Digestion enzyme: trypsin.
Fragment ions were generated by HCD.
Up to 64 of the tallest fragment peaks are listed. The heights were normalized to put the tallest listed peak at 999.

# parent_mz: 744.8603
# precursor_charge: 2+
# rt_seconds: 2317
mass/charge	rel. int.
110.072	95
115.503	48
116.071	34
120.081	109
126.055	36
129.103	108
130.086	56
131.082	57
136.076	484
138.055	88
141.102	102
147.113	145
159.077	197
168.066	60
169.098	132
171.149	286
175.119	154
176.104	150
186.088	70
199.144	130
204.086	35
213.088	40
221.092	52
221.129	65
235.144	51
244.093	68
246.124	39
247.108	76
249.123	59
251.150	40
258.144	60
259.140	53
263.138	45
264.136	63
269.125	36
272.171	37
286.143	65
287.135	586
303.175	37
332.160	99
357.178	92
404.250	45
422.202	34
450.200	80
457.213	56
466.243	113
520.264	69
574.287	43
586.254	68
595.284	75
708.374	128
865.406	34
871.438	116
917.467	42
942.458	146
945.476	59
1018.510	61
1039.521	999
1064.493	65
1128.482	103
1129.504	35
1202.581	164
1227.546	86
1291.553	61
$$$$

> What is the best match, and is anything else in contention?
TGQYPAYLEYQR (prob. 99%)

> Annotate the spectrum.
mz,ion
131.082,a2
136.076,Imm-Y
141.102,PA-CO internal
159.077,b2
169.098,PA internal
175.119,y1
186.088,GQ internal
259.140,a3
269.125,b3-H2O
287.135,b3
303.175,y2
332.160,YPA internal
422.202,a4
450.200,b4
466.243,y3
520.264,y8^2+
574.287,PAYLE internal
595.284,y4
708.374,y5
871.438,y6
942.458,y7
1039.521,y8
1202.581,y9
Another precursor seems to contribute: VVYGENEIEM(ox)YK [z=2] - y1 147.113, b2 199.144, y3 457.213, y4 586.254, y9 1128.482, y10 1291.553